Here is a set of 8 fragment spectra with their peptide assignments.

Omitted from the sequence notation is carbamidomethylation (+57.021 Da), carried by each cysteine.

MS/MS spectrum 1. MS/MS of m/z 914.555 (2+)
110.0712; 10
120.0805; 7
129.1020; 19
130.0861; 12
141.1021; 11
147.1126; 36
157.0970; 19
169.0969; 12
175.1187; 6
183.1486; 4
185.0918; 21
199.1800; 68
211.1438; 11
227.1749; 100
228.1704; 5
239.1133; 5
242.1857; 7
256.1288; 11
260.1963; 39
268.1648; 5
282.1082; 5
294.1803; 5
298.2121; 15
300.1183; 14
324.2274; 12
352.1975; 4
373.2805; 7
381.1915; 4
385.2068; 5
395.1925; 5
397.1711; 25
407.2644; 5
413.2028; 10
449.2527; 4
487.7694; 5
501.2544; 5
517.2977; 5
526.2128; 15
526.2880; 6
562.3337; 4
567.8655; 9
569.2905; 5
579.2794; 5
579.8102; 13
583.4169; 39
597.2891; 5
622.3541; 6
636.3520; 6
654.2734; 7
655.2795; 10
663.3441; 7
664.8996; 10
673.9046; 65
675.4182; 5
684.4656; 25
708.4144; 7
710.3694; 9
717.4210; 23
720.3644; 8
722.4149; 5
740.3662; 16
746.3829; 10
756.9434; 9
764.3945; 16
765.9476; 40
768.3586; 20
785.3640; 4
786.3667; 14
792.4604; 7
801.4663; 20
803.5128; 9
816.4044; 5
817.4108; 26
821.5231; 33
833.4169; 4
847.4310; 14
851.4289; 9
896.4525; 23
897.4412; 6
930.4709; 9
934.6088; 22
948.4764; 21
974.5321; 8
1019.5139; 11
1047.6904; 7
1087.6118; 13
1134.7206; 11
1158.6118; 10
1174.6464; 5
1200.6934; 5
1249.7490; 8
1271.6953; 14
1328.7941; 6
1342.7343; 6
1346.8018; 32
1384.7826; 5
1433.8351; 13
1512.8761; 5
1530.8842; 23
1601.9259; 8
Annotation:
110.07	imm H
129.10	y1-H2O
130.09	y1-NH3
141.10	internal AP-CO
147.11	y1
157.10	internal PS-CO
169.10	internal AP
183.15	internal PL-CO
185.09	internal PS
199.18	a2
211.14	internal PL
227.17	b2
239.11	internal HT
242.19	y2-H2O
256.13	internal APS
260.20	y2
282.11	internal SPD-H2O
298.21	b3
300.12	internal SPD
324.23	internal PLI
352.20	internal LHT
373.28	y3
397.17	internal PSPD
413.20	internal PDSL
449.25	internal LHTP
526.29	internal PDSLL
567.87	y10(2+)
583.42	y5
597.29	internal PSPDSL
663.34	internal PDSLLH
664.90	y12-H2O(2+)
673.90	y12(2+)
684.47	y6
708.41	y13-H2O(2+)
717.42	y13(2+)
756.94	y14-H2O(2+)
765.95	y14(2+)
792.46	y15-H2O(2+)
801.47	y15(2+)
803.51	y7-H2O
821.52	y7
934.61	y8
1047.69	y9
1134.72	y10
1249.75	y11
1328.79	y12-H2O
1342.73	b13
1346.80	y12
1433.84	y13
1512.88	y14-H2O
1530.88	y14
1601.93	y15
Best match: ILAPSPDSLLHTPLIIK (high, 99%)
Protein match: Phospholipid-transporting ATPase ABCA3 (ABCA3, Q99758)
Protein positions: 1368-1384

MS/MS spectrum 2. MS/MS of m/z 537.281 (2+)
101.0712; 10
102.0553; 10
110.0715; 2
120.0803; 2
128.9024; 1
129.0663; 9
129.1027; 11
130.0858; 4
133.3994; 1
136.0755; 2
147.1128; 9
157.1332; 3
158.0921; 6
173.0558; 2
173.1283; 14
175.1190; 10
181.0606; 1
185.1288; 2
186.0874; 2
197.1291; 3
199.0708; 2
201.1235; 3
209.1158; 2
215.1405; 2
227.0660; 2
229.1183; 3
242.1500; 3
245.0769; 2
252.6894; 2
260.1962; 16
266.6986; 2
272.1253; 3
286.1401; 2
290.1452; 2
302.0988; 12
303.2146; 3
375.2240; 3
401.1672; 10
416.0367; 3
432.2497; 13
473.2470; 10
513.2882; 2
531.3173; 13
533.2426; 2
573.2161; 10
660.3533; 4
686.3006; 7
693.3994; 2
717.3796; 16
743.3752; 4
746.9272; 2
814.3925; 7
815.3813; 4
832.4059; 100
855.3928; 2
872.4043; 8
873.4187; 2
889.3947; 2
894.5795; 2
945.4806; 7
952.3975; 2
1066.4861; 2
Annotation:
101.07	a2
102.06	imm E
129.07	b2
129.10	y1-H2O
130.09	y1-NH3
147.11	y1
157.13	internal AI-CO
173.06	internal N(deam)G
185.13	internal AI
201.12	internal IN(deam)-CO
229.12	internal IN(deam)
242.15	b3
260.20	y2
272.13	internal VGD
286.14	internal IN(deam)G
302.10	internal N(deam)GE
375.22	y3
401.17	internal N(deam)GEV
432.25	y4
473.25	y9(2+)
531.32	y5
660.35	y6
717.38	y7
814.39	y8-H2O
815.38	y8-NH3
832.41	y8
945.48	y9
Best match: GAIN(deam)GEVGDLK (high, 99%)
Protein match: EMILIN-2 (EMILIN2, Q9BXX0)
Protein positions: 477-487

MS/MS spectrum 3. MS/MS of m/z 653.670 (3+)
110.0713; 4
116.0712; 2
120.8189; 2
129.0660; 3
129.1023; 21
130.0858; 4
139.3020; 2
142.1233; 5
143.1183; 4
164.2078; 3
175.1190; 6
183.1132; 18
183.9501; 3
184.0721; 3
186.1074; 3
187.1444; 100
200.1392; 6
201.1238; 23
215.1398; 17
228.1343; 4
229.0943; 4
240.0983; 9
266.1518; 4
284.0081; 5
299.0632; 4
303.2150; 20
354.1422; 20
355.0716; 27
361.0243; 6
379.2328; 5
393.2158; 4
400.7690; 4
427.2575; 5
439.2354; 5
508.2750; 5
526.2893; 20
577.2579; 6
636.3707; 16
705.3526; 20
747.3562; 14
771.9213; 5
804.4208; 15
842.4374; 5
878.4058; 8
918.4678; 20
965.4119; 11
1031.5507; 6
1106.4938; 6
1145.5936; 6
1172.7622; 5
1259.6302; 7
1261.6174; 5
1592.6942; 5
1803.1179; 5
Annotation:
129.10	y1-H2O
130.09	y1-NH3
187.14	a2
215.14	b2
303.22	y2
705.35	y6
804.42	y7
918.47	y8
1031.55	y9
1145.59	y10
1259.63	y11
Best match: TIEQNINNLNVSEADRK with an M+1 precursor (fairly high, 90%)
Protein match: Condensin complex subunit 2 (NCAPH, Q15003)
Protein positions: 222-238

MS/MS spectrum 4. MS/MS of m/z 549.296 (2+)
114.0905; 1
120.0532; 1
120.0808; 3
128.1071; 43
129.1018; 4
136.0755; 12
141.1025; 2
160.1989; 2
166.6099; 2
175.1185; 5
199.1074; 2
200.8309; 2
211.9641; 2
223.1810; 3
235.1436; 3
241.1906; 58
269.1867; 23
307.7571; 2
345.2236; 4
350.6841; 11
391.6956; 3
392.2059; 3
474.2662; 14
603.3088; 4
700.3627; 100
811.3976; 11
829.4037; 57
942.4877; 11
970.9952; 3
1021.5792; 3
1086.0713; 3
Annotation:
128.11	a1
175.12	y1
241.19	a2
269.19	b2
345.22	y3
350.68	y6(2+)
474.27	y4
603.31	y5
700.36	y6
811.40	y7-H2O
829.40	y7
942.49	y8
Best match: (ac)-LIEPEEVAR (high, 99%)

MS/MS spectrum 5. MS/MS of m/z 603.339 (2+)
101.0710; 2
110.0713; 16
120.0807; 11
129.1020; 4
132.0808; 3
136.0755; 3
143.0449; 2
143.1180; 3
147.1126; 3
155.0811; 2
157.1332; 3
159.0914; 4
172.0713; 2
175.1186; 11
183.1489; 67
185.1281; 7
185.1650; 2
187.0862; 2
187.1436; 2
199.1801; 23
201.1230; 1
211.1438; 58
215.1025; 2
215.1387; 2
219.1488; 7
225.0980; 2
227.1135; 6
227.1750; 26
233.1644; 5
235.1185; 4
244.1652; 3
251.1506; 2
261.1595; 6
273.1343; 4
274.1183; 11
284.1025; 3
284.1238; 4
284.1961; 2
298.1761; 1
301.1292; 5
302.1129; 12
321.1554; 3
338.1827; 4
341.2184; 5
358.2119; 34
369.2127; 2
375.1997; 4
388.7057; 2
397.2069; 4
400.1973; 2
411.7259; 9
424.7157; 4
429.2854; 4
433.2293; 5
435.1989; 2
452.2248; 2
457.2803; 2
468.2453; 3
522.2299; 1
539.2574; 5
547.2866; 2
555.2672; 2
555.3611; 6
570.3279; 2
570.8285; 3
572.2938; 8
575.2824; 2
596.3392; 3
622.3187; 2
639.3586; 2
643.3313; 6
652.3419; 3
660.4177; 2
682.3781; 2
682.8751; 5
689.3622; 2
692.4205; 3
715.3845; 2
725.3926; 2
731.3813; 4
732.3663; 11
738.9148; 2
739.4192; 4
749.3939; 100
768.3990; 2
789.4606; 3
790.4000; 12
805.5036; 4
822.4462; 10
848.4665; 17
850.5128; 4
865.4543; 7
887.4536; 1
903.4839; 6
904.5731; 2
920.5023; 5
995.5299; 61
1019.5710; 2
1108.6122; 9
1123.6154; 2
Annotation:
120.08	imm F
136.08	imm Y
175.12	y1
183.15	a2
201.12	internal LS
211.14	b2
233.16	internal IF-CO
261.16	internal IF
298.18	internal PLS
321.16	y2-NH3
338.18	y2
358.21	b3
375.20	y6(2+)
429.29	a4
435.20	y3-NH3
452.22	y3
457.28	b4
522.23	y4-NH3
539.26	y4
575.28	internal PLSNY
652.34	y5
731.38	y6-H2O
732.37	y6-NH3
749.39	y6
848.47	y7
995.53	y8
1108.61	y9
Best match: PIFVPLSNYR (high, 99%)
Protein match: Napsin-A (NAPSA, O96009)
Protein positions: 65-74

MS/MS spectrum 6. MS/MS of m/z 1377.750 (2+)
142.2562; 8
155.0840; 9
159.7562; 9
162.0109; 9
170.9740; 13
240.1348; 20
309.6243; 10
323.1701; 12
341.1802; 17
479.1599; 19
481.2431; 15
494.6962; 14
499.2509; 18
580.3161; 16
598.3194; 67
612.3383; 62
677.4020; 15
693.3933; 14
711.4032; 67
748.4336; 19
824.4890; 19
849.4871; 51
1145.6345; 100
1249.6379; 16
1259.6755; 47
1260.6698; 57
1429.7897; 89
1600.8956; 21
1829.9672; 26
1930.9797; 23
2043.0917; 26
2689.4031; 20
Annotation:
240.13	internal PAA
341.18	internal PAAT
499.25	internal PAATSA
580.32	b7-H2O
598.32	b7
677.40	y6
693.39	b8-H2O
711.40	b8
748.43	y7
824.49	b9
849.49	y8
1145.63	y11
1259.68	y12
1260.67	y12 isotope
1429.79	y14
2043.09	y20
Best match: VPAATSAIITNDGIGINPAQTAGNVFLK with an M+1 precursor (fairly high, 85%); VPAATSAIITN(deam)DGIGINPAQTAGNVFLK (very low, 5%)
The extra dalton could be deamidation or an isotope peak.
Protein match: Ubiquitin-fold modifier 1 (UFM1, P61960)
Protein positions: 42-69

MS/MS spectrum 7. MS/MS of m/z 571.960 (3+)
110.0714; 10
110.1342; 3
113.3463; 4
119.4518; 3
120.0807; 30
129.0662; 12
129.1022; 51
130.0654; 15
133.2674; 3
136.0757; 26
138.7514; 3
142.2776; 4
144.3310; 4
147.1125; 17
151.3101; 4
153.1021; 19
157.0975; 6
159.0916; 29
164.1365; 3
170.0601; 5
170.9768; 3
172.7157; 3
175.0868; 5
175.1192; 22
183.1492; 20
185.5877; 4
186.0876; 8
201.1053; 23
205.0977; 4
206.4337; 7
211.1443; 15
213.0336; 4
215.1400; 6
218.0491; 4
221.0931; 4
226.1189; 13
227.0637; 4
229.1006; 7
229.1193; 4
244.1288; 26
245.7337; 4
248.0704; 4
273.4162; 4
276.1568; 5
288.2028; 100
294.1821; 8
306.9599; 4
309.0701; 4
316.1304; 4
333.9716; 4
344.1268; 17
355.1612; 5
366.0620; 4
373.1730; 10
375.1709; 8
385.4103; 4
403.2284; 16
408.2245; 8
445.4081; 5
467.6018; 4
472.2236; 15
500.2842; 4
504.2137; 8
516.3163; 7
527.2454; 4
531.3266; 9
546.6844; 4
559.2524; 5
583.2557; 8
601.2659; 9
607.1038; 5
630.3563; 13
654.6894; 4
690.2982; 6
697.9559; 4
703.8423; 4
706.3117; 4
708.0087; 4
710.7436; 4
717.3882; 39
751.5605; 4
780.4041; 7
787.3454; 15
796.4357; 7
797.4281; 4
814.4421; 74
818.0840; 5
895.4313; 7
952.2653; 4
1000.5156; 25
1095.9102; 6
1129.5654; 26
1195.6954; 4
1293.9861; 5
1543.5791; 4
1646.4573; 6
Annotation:
159.09	imm W
175.12	y1
183.15	a2
211.14	b2
288.20	y2
344.13	internal PMN(deam)
355.16	internal N(deam)KE-H2O
373.17	internal N(deam)KE
375.17	internal MN(deam)K
403.23	y3
472.22	internal PMN(deam)K
504.21	internal MN(deam)KE
516.32	y4
527.25	internal PSNLD
559.25	internal N(deam)KEW
601.27	internal PMN(deam)KE
630.36	y5
717.39	y6
787.35	internal PMN(deam)KEW
796.44	y7-H2O
814.44	y7
1000.52	y8
1129.57	y9
Best match: LPMN(deam)KEWPSNLDLR (high, 98%)
Protein match: Carbamoyl-phosphate synthase [ammonia], mitochondrial (CPS1, P31327)
Protein positions: 827-840

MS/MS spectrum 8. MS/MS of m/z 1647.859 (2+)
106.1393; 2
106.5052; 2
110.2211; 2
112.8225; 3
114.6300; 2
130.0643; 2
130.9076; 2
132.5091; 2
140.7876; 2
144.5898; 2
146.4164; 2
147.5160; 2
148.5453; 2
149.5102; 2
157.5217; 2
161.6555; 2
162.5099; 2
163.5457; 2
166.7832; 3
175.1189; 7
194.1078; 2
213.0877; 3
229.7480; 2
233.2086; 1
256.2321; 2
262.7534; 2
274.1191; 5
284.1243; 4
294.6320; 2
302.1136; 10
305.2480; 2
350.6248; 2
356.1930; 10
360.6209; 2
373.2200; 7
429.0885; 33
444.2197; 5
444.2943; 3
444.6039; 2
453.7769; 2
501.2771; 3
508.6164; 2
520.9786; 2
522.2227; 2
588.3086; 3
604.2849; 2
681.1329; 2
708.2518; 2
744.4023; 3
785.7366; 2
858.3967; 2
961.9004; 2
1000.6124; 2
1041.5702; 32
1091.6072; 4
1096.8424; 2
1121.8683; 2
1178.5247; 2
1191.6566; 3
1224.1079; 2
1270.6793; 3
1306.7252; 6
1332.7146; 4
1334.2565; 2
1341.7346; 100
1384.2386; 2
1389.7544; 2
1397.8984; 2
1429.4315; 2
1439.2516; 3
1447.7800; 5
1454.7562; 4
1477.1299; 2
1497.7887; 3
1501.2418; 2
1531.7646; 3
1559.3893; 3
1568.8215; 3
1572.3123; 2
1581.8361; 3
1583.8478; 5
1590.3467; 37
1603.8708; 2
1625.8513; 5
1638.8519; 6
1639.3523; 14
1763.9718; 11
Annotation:
175.12	y1
213.09	internal PD
274.12	a2
284.12	internal PDA
302.11	b2
356.19	y3-NH3
373.22	y3
501.28	y4
588.31	y5
744.40	y7
1041.57	y10
1091.61	y20(2+)
1191.66	y22(2+)
1270.68	y24(2+)
1332.71	y26-H2O(2+)
1341.73	y26(2+)
1439.25	y28-NH3(2+)
1447.78	y28(2+)
1454.76	y14
1531.76	b14
1581.84	y30-NH3(2+)
1590.35	y30(2+)
1638.85	p-H2O(2+)
1639.35	p-NH3(2+)
1763.97	y17
Best match: DWVPDAAGTSLYVRPVLIGNEPSLGVSQPTR (high, 99%)
Protein match: Branched-chain-amino-acid aminotransferase, mitochondrial (BCAT2, O15382)
Protein positions: 157-187

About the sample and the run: The sample originates from Homo sapiens. Digestion was done with trypsin. Fragmentation used: HCD.